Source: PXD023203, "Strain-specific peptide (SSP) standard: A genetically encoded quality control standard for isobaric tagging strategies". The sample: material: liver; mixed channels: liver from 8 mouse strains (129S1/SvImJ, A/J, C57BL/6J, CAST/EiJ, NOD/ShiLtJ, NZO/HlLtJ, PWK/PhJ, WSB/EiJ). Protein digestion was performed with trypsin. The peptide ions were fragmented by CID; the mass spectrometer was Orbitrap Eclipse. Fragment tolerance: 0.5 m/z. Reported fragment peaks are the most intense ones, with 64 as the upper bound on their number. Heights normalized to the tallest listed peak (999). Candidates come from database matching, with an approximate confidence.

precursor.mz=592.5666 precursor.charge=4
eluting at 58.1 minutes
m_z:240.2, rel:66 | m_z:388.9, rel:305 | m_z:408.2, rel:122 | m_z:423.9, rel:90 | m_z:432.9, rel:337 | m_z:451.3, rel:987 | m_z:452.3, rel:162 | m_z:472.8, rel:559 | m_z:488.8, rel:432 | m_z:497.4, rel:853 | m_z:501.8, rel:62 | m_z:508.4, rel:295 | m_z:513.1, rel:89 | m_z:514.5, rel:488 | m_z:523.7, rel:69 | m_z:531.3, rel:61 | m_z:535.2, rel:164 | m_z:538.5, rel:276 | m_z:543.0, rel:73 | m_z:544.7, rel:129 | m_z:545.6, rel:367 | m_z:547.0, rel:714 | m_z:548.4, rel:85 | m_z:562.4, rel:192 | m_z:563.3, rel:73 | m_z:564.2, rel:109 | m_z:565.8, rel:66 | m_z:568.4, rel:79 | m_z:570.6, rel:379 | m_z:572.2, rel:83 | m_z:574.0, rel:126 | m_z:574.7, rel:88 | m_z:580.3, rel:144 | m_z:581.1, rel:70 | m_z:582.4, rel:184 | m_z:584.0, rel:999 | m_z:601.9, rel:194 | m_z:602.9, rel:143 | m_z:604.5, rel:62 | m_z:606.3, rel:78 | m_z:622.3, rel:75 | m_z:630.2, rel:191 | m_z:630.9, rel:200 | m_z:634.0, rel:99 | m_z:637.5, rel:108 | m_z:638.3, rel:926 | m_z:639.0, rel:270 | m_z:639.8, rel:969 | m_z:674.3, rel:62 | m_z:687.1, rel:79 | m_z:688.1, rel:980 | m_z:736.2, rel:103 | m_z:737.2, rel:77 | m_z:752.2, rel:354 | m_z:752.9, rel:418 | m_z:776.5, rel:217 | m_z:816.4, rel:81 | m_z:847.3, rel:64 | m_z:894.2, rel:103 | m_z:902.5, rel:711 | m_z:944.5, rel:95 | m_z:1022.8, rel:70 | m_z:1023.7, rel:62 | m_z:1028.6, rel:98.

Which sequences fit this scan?
(tmtpro)-TESNQEVANPEHYIK(tmtpro) - very strong, 99%

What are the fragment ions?
| m/z | ion |
|---|---|
| 432.9 | y4²⁺ or b5²⁺ |
| 451.3 | y1 |
| 452.3 | y1+i |
| 497.4 | y5²⁺ or b6²⁺ |
| 535.2 | b2 |
| 544.7 | y11³⁺ |
| 547.0 | b7²⁺ |
| 564.2 | y2 |
| 582.4 | b8²⁺ |
| 604.5 | b3-H2O |
| 622.3 | b3 |
| 638.3 | y8²⁺ |
| 639.8 | b9²⁺ |
| 688.1 | y9²⁺ or b10²⁺ |
| 736.2 | b4 |
| 752.2 | b11²⁺ or y10²⁺ |
| 816.4 | y11²⁺ |
| 902.5 | b13²⁺ |

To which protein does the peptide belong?
Eukaryotic translation initiation factor 4E (Eif4e, P63073), residues 22 to 36.

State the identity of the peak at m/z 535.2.
The peak at m/z 535.2 belongs to b2, i.e. the first 2 residues (TE), charge 1+.

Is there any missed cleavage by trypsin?
There are none.

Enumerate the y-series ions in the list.
y1, y2, y8 and y11.